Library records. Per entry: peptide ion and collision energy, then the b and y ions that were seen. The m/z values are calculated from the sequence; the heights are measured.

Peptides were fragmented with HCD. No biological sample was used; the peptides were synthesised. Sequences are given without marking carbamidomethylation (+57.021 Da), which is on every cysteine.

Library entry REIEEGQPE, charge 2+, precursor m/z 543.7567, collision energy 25
245.113|100 y(2); 399.235|2 b(3); 528.278|4 b(4); 657.320|7 b(5); 714.342|4 b(6); 842.400|95 b(7)

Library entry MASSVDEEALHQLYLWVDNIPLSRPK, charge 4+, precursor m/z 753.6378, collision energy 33
203.085|16 b(2); 244.166|2 y(2); 290.117|4 b(3); 349.221|15 y(6)^2+; 400.267|2 y(3); 487.299|6 y(4); 600.383|6 y(5); 649.788|2 b(12)^2+;
697.436|100 y(6); 706.330|2 b(13)^2+; 787.861|2 b(14)^2+; 810.520|4 y(7); 924.562|7 y(8); 937.443|2 b(16)^2+; 990.047|1 y(16)^2+; 1039.589|13 y(9);
1138.658|6 y(10); 1324.737|3 y(11); 1687.800|1 b(15)

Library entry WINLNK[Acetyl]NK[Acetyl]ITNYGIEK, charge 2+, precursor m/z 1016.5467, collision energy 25
147.113|8 y(1); 276.155|39 y(2); 300.171|11 b(2); 414.214|58 b(3); 446.261|71 y(4); 527.298|8 b(4); 609.324|31 y(5); 723.367|33 y(6);
753.402|23 y(12)^2+; 811.446|29 b(6); 824.415|100 y(7); 866.965|76 y(14)^2+; 923.507|9 y(15)^2+; 937.499|55 y(8); 1095.595|24 b(8); 1107.604|29 y(9);
1208.679|31 b(9); 1221.647|82 y(10); 1391.753|48 y(11); 1505.796|53 y(12); 1618.880|21 y(13)

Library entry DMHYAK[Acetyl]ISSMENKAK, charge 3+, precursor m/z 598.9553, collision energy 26
147.113|17 y(1); 218.150|6 y(2); 230.648|1 y(4)^2+; 247.075|2 b(2); 295.169|1 y(5)^2+; 346.245|4 y(3); 360.689|10 y(6)^2+; 384.134|22 b(3);
394.673|66 b(6)^2+; 404.205|14 y(7)^2+; 447.721|37 y(8)^2+; 451.215|15 b(7)^2+; 460.288|13 y(4); 494.731|30 b(8)^2+; 504.263|10 y(9)^2+; 538.247|5 b(9)^2+;
547.197|12 b(4); 589.330|38 y(5); 618.234|18 b(5); 624.834|13 y(11)^2+; 706.366|38 y(12)^2+; 720.371|37 y(6); 774.896|33 y(13)^2+; 788.340|100 b(6);
789.358|21 b(13)^2+; 807.403|64 y(7); 824.877|7 b(14)^2+; 894.435|93 y(8); 901.424|26 b(7); 988.456|4 b(8); 1007.519|14 y(9); 1075.488|1 b(9)

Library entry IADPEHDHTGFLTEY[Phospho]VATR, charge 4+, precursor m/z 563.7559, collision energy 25
175.119|12 y(1); 185.128|28 b(2); 223.640|7 y(4)^2+; 276.167|28 y(2); 300.155|16 b(3); 332.158|5 b(6)^2+; 347.204|90 y(3); 407.516|3 b(11)^3+;
409.676|20 y(6)^2+; 446.272|54 y(4); 460.200|47 y(7)^2+; 478.893|4 b(13)^3+; 508.725|5 b(9)^2+; 521.907|4 b(14)^3+; 537.236|11 b(10)^2+; 602.917|8 b(15)^3+;
610.770|100 b(11)^2+; 651.623|16 y(16)^3+; 667.312|73 b(12)^2+; 689.302|83 y(5); 689.965|13 y(17)^3+; 713.644|17 y(18)^3+; 717.836|31 b(13)^2+; 782.357|50 b(14)^2+;
818.344|45 y(6); 903.872|45 b(15)^2+; 919.392|25 y(7)

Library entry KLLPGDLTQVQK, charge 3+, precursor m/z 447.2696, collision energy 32
147.113|29 y(1); 242.186|7 b(2); 275.171|27 y(2); 302.177|4 y(5)^2+; 355.270|69 b(3); 374.240|39 y(3); 419.755|2 b(8)^2+; 493.269|3 y(9)^2+;
502.298|33 y(4); 509.345|13 b(5); 603.346|78 y(5); 606.353|6 y(11)^2+; 624.372|100 b(6); 716.430|13 y(6); 737.456|25 b(7); 831.457|3 y(7);
838.503|3 b(8); 888.479|6 y(8); 966.562|4 b(9)

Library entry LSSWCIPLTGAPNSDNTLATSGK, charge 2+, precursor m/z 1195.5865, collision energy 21
747.349|38 b(6); 1186.593|88 b(11); 1204.580|38 y(12); 1332.639|25 y(14); 1643.823|100 y(17)

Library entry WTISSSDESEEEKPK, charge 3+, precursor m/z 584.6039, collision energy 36
147.113|28 y(1); 244.166|100 y(2); 288.134|25 b(2); 372.261|38 y(3); 423.714|6 y(7)^2+; 488.235|4 y(8)^2+; 501.303|38 y(4); 545.749|5 y(9)^2+;
589.265|16 y(10)^2+; 630.346|43 y(5); 632.781|16 y(11)^2+; 676.297|34 y(12)^2+; 754.823|6 b(13)^2+; 759.388|38 y(6); 846.420|73 y(7); 975.463|26 y(8);
1090.490|25 y(9); 1177.522|19 y(10); 1264.554|21 y(11); 1351.586|36 y(12)

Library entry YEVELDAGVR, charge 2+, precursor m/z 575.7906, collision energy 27
175.119|4 y(1); 274.187|1 y(2); 293.113|92 b(2); 331.209|5 y(3); 392.182|13 b(3); 402.246|20 y(4); 429.738|6 y(8)^2+; 517.273|27 y(5);
521.224|7 b(4); 630.357|41 y(6); 634.308|1 b(5); 759.400|65 y(7); 858.468|100 y(8); 987.511|13 y(9)

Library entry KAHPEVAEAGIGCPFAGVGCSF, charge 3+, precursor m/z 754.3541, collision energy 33
166.086|100 y(1); 200.139|5 b(2); 253.118|85 y(2); 282.150|2 b(5)^2+; 331.685|3 b(6)^2+; 337.198|21 b(3); 367.203|8 b(7)^2+; 413.149|10 y(3);
431.725|11 b(8)^2+; 467.243|11 b(9)^2+; 470.170|4 y(4); 495.754|28 b(10)^2+; 552.296|14 b(11)^2+; 563.294|6 b(5); 569.239|2 y(5); 580.807|9 b(12)^2+;
626.260|7 y(6); 660.822|21 b(13)^2+; 662.362|9 b(6); 697.297|5 y(7); 709.348|6 b(14)^2+; 733.399|10 b(7); 782.882|7 b(15)^2+; 818.401|8 b(16)^2+;
846.912|12 b(17)^2+; 862.442|11 b(8); 896.446|5 b(18)^2+; 924.957|2 b(19)^2+; 933.479|8 b(9); 941.419|12 y(9); 990.500|32 b(10); 1103.584|11 b(11);
1160.606|10 b(12); 1320.636|8 b(13)